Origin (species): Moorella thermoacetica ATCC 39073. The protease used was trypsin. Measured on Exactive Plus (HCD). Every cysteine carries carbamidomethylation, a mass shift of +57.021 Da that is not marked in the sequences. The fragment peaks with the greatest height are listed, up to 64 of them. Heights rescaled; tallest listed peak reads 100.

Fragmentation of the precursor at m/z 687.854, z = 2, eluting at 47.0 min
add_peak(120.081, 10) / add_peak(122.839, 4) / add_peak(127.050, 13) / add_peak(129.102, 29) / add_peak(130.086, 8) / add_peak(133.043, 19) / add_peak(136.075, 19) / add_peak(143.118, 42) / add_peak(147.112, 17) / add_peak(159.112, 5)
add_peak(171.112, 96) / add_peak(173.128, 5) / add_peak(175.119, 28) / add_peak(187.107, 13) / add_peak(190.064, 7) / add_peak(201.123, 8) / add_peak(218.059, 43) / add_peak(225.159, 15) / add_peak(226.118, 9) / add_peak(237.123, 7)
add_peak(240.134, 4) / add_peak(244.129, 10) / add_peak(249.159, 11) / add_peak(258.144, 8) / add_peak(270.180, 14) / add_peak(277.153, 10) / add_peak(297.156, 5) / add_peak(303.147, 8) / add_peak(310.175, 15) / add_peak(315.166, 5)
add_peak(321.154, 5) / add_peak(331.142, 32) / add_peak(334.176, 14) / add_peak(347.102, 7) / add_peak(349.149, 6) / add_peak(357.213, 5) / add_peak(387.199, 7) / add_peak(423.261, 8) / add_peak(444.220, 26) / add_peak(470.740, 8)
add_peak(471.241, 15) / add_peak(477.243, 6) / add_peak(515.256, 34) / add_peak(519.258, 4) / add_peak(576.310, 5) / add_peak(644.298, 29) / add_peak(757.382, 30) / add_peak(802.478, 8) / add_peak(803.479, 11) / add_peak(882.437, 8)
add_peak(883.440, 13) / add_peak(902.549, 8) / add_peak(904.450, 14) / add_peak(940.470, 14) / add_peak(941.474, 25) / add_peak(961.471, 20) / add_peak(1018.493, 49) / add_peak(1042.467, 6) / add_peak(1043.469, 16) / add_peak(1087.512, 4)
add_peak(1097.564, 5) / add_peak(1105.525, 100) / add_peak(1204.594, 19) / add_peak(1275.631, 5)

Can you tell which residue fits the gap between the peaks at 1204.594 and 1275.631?
A residue mass of 71.037, that of alanine (A), matches the observed gap of 71.037.

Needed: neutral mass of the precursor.
Result 1373.693 Da; calc: (m/z − 1.00728) × 2.

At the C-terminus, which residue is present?
R = arginine.

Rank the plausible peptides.
VAVSGGFLEAGPDR - 99%

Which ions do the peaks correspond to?
175.119 y1 +R, 387.199 y3 +PD, 444.220 y4 +G, 515.256 y5 +A, 644.298 y6 +E, 757.382 y7 +L, 904.450 y8 +F, 961.471 y9 +G, 1018.493 y10 +G, 1105.525 y11 +S, 1204.594 y12 +V, 1275.631 y13 +A, 171.112 b2 +VA, 270.180 b3 +V, 357.213 b4 +S, 1087.512 y11-H2O, 143.118 a2, 159.112 internal-VS-CO, 187.107 internal-VS, 226.118 internal-AGP, 240.134 internal-AVS-H2O, 244.129 internal-VSG, 258.144 internal-AVS, 315.166 internal-AVSG, 349.149 internal-SGGF, 120.081 immonium F
Another precursor seems to contribute: CGLCGECILYK (2+), giving 147.112 y1, 218.059 b2, 310.175 y2, 331.142 b3, 423.261 y3, 882.437 y7, 1042.467 y8